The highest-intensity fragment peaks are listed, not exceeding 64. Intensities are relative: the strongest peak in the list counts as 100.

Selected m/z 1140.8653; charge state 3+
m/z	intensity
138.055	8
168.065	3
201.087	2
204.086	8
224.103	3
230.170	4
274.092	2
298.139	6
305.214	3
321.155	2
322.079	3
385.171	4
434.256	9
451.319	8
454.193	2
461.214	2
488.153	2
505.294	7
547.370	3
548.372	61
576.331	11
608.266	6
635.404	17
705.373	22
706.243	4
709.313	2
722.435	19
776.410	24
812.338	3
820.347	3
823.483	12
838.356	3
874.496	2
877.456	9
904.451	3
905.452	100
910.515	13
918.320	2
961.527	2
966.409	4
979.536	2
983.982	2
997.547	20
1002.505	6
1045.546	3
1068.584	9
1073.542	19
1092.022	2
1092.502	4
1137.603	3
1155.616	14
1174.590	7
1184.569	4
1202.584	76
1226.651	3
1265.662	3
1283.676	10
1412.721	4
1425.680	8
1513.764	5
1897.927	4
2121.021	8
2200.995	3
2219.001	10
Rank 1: (tmtpro)-EAAEAEPAEPGS(ph)PSAETEGASASSTSSPK(tmtpro) - fairly high
Mods: a TMTpro tag on the N-terminus, phosphorylation on S12 and a TMTpro tag on K29
Molecular formula: C126[13C]14H225N32[15N]4O60P
Error: -0.3 ppm
Share of listed intensity explained: 88%
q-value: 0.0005
Source protein: Myristoylated alanine-rich C-kinase substrate (Marcks, P30009)
Taxon: Rattus norvegicus
Order not fixed by the main ion series: P10-S12, P13-E16
Fragment annotation:
451.319  y1
548.372  y2
635.404  y3
722.435  y4
823.483  y5
910.515  y6
997.547  y7
1068.584  y8
1155.616  y9
1226.651  y10
1283.676  y11
1412.721  y12
1513.764  y13
1897.927  y17
2219.001  y20
434.256  b1
505.294  b2
576.331  b3
705.373  b4
776.410  b5
905.452  b6
1002.505  b7
1073.542  b8
1202.584  b9
979.536  y7-H2O
1137.603  y9-H2O
1265.662  y11-H2O
983.982  y18-H3PO4++
2121.021  y20-H3PO4
2200.995  y20-H2O
1184.569  b9-H2O
1425.680  b12-H3PO4
877.456  a6
1045.546  a8
1174.590  a9
201.087  int. AE
298.139  int. AEP
322.079  int. PGS(ph)
385.171  int. PSAE
305.214  whole tag

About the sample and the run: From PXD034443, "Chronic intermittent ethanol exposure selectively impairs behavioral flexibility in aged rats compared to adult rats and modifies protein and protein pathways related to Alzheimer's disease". Origin (species): Rattus norvegicus. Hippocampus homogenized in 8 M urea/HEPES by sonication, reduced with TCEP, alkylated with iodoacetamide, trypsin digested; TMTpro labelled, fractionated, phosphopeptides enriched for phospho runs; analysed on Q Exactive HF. The sample: material: hippocampus; time: aged (70 weeks old at start); extract: phosphopeptide enrichment; tmt mix: ethanol gavage and water gavage rats; fraction: 11. Digested with trypsin. Instrument of acquisition: Q Exactive HF.